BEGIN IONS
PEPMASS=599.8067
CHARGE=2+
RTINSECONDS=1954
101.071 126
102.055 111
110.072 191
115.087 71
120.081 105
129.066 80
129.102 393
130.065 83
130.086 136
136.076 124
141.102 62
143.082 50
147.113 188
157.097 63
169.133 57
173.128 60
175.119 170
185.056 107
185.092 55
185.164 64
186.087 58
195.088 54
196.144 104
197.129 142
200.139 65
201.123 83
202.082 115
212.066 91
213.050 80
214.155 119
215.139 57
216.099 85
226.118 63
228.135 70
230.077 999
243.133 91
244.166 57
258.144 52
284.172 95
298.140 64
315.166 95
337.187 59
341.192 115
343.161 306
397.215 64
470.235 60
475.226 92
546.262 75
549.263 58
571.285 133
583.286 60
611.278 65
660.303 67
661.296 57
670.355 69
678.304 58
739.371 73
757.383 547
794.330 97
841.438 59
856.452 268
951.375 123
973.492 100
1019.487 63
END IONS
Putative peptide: DNLVSVTEGHK
Reliability: 99%
PTMs: none
Elemental formula: C50H83N15O19
Precursor error: -0.1 ppm
Explained intensity: 58%
Precursor neutral mass: 1197.599 Da
Fragment matches: b2 = 230.077, y7 = 757.383, y1-H2O = 129.102, b3 = 343.161, y8 = 856.452, immonium H = 110.072, y1 = 147.113, y1-NH3 = 130.086, y5 = 571.285, a2 = 202.082, y3 = 341.192, immonium E = 102.055, a3 = 315.166, y2 = 284.172, b2-H2O = 212.066, internal-VT = 201.123, b2-NH3 = 213.050, y7-H2O = 739.371, internal-NL = 228.135, y6 = 670.355, internal-NL-CO = 200.139, y4 = 470.235, internal-VT-CO = 173.128, internal-GH = 195.088

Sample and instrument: The sample comes from Drosophila melanogaster. Protease: trypsin. Mass spectrometer: Q Exactive. Fragmentation method: HCD.